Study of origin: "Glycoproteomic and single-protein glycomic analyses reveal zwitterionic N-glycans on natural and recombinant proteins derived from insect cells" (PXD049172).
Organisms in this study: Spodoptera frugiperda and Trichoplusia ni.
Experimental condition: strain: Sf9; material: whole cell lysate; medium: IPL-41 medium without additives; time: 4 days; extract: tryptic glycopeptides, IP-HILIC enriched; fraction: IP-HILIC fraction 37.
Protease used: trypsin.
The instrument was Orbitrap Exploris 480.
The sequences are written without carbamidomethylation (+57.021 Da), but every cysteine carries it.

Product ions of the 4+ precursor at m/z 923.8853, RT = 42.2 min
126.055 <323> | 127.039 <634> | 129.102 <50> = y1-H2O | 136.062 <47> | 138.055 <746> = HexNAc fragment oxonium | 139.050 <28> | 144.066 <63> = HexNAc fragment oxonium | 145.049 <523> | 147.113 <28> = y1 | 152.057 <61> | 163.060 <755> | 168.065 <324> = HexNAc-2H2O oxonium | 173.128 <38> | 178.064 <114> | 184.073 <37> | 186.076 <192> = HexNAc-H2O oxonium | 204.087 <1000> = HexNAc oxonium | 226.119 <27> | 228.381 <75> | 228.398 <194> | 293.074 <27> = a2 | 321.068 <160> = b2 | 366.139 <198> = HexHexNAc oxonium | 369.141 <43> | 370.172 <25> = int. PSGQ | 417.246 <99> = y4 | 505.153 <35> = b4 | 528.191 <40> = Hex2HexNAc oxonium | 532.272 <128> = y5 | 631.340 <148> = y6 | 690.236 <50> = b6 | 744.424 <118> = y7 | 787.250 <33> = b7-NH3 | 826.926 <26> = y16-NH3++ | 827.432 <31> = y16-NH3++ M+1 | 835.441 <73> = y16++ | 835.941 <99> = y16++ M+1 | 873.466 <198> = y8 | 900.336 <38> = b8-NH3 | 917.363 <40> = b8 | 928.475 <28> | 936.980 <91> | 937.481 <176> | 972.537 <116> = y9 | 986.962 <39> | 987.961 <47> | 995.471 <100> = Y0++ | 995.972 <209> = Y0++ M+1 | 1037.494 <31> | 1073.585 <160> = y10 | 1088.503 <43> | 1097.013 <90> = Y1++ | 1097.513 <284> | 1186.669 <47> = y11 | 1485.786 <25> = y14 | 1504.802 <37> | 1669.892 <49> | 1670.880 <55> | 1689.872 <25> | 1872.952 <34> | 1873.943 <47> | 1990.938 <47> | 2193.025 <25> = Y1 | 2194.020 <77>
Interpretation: CCPSGQN(HexNAc2Hex8)LTVEIVDGNVK
P(correct): 90%
Theoretical neutral mass: 3691.5109 Da; Error: +0.3 ppm; Intensity explained: 54%; Cleavages seen: 12 of 17; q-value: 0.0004; Stretches of unproven order: P3-S4, G5-Q6, G15-V17